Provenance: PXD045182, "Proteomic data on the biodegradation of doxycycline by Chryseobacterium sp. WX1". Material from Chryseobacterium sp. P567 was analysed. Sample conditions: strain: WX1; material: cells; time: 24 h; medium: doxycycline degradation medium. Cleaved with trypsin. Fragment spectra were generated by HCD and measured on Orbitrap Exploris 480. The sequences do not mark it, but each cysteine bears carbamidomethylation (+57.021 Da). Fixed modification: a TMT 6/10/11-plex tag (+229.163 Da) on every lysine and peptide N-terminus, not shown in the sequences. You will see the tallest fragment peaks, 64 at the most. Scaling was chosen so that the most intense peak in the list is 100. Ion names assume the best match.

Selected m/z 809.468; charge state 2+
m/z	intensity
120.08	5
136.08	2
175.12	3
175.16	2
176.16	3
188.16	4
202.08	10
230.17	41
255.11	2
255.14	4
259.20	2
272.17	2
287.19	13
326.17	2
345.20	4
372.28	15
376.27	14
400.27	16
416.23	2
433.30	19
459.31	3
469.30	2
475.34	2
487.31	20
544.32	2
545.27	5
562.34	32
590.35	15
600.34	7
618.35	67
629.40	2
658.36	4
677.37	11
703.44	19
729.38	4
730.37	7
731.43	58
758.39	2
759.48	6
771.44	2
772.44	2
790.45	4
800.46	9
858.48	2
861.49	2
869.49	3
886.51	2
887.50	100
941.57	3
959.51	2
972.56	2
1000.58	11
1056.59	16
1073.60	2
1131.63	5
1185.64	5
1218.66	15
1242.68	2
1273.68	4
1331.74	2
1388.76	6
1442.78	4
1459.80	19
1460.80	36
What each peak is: 230.17 intact tag, 259.20 a_1, 287.19 b_1, 326.17 PLD internal, 372.28 a_2, 376.27 y_1, 400.27 b_2, 433.30 y_2, 459.31 a_3, 469.30 b_3-H2O, 487.31 b_3, 562.34 y_3, 590.35 a_4, 600.34 b_4-H2O, 618.35 b_4, 677.37 y_4, 703.44 a_5, 731.43 b_5, 772.44 y_5-H2O, 790.45 y_5, 800.46 parent-H2O(2+), 869.49 y_6-H2O, 887.50 y_6, 941.57 b_7, 1000.58 y_7, 1056.59 b_8, 1131.63 y_8, 1185.64 b_9, 1218.66 y_9, 1331.74 y_10
Top candidate: GISMIPLDEGK (99%)
Mods: only the fixed ones | Elemental formula: C66[13C]8H126N14[15N]2O21S | Calculated mass: 1616.9213 Da | Bonds covered: 10 of 10